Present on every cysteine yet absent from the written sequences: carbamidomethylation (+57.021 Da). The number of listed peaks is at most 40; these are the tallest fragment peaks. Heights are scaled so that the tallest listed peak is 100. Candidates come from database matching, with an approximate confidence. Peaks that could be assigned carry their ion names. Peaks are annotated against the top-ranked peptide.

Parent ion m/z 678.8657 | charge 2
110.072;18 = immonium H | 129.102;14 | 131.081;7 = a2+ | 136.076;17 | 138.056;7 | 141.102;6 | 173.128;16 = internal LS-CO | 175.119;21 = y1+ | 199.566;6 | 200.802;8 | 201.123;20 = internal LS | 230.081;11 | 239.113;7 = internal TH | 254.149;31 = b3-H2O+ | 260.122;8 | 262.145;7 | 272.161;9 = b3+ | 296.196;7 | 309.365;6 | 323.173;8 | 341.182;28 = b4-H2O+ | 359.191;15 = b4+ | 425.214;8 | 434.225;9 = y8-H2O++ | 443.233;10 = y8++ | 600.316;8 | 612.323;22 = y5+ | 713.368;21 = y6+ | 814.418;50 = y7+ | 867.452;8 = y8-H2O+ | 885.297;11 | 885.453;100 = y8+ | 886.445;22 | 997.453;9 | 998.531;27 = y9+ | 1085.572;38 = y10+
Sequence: GTLSIATTHTQAR, near certain, 99%
Modifications: none
Theoretical neutral mass: 1355.7157 Da
Precursor error: +0.8 ppm
Cleavages seen: 7 of 12
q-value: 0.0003
Observed mass: 1355.717 Da

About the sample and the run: Cleaved with trypsin. Acquired on Q Exactive with HCD.